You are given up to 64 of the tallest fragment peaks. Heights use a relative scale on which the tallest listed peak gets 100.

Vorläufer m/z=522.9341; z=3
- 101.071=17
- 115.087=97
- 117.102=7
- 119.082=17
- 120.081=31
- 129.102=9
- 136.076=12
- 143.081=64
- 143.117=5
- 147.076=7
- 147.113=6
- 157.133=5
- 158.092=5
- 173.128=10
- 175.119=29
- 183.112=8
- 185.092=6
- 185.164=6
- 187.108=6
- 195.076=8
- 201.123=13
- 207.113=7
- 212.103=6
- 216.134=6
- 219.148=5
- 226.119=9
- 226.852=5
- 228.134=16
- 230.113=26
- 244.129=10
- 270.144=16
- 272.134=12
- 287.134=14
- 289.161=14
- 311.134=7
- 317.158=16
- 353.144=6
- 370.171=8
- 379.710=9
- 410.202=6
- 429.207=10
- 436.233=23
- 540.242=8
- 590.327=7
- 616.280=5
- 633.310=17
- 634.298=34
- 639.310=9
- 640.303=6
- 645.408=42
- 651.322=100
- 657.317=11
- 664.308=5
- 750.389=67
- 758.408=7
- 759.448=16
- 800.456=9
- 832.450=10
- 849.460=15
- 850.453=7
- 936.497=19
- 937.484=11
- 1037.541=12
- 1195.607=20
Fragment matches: y1 +R = 175.12 | y2 +N = 289.16 | y3 +F = 436.23 | y5 +QS = 651.32 | y6 +V = 750.39 | y7 +V = 849.46 | y8 +S = 936.50 | y9 +T = 1037.54 | y11 +GT = 1195.61 | b1 +[Carbamyl]-V = 143.08 | b2 +T = 244.13 | b4 +QG = 429.21 | y1-NH3 = 158.09 | y2-NH3 = 272.13 | y5-H2O = 633.31 | y5-NH3 = 634.30 | y5-H2O 2+ = 317.16 | b2-H2O = 226.12 | a1 = 115.09 | a2 = 216.13 | int. SV = 187.11 | int. TQ-H2O = 212.10 | int. VQ = 228.13 | int. TQ = 230.11 | int. TQG = 287.13 | imm(Q) = 101.07 | imm(F) = 120.08
Match: [Carbamyl]-VTQGTTSVVQSFNR
Match probability: 85%
Competing matches: none
Modifications: carbamylation on the N-terminus
Molecular formula: C65H107N21O24
Theoretical neutral mass: 1565.7798 Da
Precursor mass error: +0.4 ppm

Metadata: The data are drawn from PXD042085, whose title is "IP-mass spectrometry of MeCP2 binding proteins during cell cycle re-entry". Sample origin: Mus musculus. The study looks for ubiquitination-system proteins that bind MeCP2 as mouse fibroblasts re-enter the cell cycle. Cells were serum-starved for 36 hours, then stimulated with serum for 3 or 9 hours, and MeCP2 was immunoprecipitated, with IgG as the negative control, before mass spectrometry. Sample conditions: strain: NIH3T3; material: cells; time: 9 hours. The proteins were cleaved with trypsin. Tandem mass spectra were obtained on Q Exactive.